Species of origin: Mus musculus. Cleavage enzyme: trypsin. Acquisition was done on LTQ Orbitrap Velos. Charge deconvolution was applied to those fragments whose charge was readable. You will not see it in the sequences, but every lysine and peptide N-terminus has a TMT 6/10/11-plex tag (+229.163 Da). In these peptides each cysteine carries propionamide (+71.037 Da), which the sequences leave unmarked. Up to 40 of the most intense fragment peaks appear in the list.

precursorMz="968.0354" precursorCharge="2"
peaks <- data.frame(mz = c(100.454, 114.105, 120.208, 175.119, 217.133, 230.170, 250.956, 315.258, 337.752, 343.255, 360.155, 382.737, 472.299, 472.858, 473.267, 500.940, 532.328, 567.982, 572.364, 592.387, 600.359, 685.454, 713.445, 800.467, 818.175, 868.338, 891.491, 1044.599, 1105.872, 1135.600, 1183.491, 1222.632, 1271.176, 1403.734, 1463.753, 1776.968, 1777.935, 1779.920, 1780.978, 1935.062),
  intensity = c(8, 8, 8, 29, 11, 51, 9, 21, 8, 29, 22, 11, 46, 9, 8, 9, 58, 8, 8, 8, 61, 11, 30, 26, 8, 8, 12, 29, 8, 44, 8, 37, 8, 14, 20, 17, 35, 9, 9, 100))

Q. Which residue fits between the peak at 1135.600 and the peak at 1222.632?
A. The interval measures 87.032 and matches serine (S), residue mass 87.032.

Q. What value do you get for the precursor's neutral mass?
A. The m/z less the proton mass (1.00728), all multiplied by 2, is 1934.056 Da.

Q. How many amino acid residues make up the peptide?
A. 14 residues long.

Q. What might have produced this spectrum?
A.
#1 LEQISPFPFDLIMR (99%)

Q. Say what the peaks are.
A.
y1	175.119
intact tag	230.170
a1	315.258
b1	343.255
PFD internal	360.155
b2	472.299
y4	532.328
a3	572.364
b3	600.359
b4	713.445
b5	800.467
y7	891.491
b7	1044.599
y9	1135.600
y10	1222.632
b10	1403.734
y12	1463.753
precursor	1935.062